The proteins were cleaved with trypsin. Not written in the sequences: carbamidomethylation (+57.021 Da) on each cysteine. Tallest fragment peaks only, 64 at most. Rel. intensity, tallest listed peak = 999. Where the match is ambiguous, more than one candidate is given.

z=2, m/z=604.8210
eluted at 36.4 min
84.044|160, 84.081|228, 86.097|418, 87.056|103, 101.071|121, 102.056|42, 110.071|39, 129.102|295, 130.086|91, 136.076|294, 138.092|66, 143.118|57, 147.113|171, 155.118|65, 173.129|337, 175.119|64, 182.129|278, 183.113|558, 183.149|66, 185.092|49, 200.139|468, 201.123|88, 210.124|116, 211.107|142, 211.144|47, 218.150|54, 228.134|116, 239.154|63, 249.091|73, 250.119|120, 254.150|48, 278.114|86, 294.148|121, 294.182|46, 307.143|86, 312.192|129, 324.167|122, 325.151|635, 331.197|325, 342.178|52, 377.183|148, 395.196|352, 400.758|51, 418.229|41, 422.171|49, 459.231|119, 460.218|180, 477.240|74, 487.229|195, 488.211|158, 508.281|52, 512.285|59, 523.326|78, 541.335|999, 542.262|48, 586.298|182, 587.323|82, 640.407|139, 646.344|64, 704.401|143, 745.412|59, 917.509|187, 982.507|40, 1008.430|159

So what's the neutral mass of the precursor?
(m/z − 1.00728) × 2 = 1207.627 Da.

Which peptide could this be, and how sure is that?
QVNYVPITM(ox)K
ID confidence: very strong
Runners-up: -

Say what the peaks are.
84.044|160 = Q-NH3 immonium, 84.081|228 = K-NH3 immonium, 86.097|418 = L/I immonium, 87.056|103 = N immonium, 101.071|121 = a(1), 102.056|42 = n/a, 110.071|39 = n/a, 129.102|295 = y(1)-H2O, 130.086|91 = y(1)-NH3, 136.076|294 = Y immonium, 138.092|66 = n/a, 143.118|57 = n/a, 147.113|171 = y(1), 155.118|65 = n/a, 173.129|337 = n/a, 175.119|64 = n/a, 182.129|278 = n/a, 183.113|558 = n/a, 183.149|66 = internal PI-CO, 185.092|49 = n/a, 200.139|468 = a(2), 201.123|88 = n/a, 210.124|116 = b(2)-H2O, 211.107|142 = b(2)-NH3, 211.144|47 = internal PI, 218.150|54 = n/a, 228.134|116 = b(2), 239.154|63 = n/a, 249.091|73 = internal TM(ox), 250.119|120 = internal NY-CO, 254.150|48 = n/a, 278.114|86 = internal NY, 294.148|121 = y(2), 294.182|46 = internal PIT-H2O, 307.143|86 = n/a, 312.192|129 = internal PIT, 324.167|122 = b(3)-H2O, 325.151|635 = b(3)-NH3, 331.197|325 = y(3)-CH4SO, 342.178|52 = b(3), 377.183|148 = y(3)-H2O, 395.196|352 = y(3), 400.758|51 = n/a, 418.229|41 = n/a, 422.171|49 = n/a, 459.231|119 = internal PITM(ox), 460.218|180 = n/a, 477.240|74 = n/a, 487.229|195 = b(4)-H2O, 488.211|158 = b(4)-NH3, 508.281|52 = y(4), 512.285|59 = n/a, 523.326|78 = n/a, 541.335|999 = y(5)-CH4SO, 542.262|48 = n/a, 586.298|182 = b(5)-H2O, 587.323|82 = y(5)-H2O, 640.407|139 = y(6)-CH4SO, 646.344|64 = n/a, 704.401|143 = y(6), 745.412|59 = n/a, 917.509|187 = y(8)-CH4SO, 982.507|40 = n/a, 1008.430|159 = n/a

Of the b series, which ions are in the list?
b2 and b3.

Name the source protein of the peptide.
200-kDa GPI-anchored surface glycoprotein (A0A3Q0KCT5), residues 1029 to 1038 (not unique: other genes encoding it, 1).